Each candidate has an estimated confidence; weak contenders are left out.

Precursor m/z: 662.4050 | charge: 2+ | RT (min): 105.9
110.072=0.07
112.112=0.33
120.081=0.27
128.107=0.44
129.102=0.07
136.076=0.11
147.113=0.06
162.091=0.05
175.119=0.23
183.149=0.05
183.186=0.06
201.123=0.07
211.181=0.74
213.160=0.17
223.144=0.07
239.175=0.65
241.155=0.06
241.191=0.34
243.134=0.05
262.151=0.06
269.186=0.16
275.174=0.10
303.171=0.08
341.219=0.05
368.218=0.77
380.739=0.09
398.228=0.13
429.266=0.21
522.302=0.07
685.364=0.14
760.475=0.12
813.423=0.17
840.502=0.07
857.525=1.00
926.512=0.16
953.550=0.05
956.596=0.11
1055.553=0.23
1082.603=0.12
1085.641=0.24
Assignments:
175.119 → y1 +R
760.475 → y6
380.739 → y6^2
857.525 → y7 +P
429.266 → y7^2
956.596 → y8 +V
1085.641 → y9 +E
239.175 → b2 +[Delta:H(2)C(2)]-VL
368.218 → b3 +E
840.502 → y7-17
211.181 → a2
213.160 → internal IV
243.134 → internal LE
136.076 → immonium Y
Peptide call: [Delta:H(2)C(2)]-VLEVPPIVYLR - moderate, 80%
Neutral mass: 1322.795 Da

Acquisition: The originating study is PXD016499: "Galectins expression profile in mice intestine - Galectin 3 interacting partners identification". This one is from Mus musculus. Experimental condition: strain: C57BL/6; material: jejunum enterocytes. Proteins were cut into peptides with trypsin. Fragmentation by HCD.